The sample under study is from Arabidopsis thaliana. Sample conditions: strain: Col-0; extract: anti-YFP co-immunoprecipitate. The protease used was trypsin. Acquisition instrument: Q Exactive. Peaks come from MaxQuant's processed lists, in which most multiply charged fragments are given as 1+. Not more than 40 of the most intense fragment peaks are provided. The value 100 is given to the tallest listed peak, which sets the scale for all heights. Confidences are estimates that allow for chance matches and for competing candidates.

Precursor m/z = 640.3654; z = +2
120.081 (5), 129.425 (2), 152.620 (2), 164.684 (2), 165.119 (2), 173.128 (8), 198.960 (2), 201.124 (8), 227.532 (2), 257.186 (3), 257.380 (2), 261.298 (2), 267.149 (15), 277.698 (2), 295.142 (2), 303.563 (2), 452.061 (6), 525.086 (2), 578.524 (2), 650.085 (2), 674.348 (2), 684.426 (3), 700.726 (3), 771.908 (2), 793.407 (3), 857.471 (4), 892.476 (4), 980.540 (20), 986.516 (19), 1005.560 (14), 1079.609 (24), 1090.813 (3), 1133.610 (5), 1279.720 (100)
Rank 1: SIVGATLEVIQK and a sodium ion in place of a proton (+21.982 Da), position not fixed by the fragments
How sure: 0.90
Annotated peaks: a2 at 173.128, b2 at 201.124, b8 at 793.407, b9 at 892.476, y9 at 980.540, b10 at 1005.560, y10 at 1079.609, b11 at 1133.610, p at 1279.720